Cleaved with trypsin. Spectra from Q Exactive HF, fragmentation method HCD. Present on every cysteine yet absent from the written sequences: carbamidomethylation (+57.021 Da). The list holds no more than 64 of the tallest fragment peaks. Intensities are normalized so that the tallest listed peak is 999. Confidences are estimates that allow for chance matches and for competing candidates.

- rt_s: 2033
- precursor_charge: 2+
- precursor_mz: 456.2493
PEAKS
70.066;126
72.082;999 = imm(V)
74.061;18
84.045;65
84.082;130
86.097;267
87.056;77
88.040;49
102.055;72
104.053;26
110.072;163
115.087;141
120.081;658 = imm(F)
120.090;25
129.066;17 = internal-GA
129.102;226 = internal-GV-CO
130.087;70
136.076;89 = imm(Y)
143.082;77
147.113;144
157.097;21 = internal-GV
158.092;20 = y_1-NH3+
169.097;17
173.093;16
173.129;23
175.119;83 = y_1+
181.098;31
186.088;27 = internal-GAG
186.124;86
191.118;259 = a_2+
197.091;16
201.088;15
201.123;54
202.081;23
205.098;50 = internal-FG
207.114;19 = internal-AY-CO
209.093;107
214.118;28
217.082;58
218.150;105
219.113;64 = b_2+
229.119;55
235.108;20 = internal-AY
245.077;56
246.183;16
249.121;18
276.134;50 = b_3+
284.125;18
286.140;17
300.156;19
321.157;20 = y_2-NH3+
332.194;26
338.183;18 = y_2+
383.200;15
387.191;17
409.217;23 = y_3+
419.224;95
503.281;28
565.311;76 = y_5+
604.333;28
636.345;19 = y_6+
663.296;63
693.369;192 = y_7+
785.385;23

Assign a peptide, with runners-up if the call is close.
AFGAGVAYR
How sure: 0.90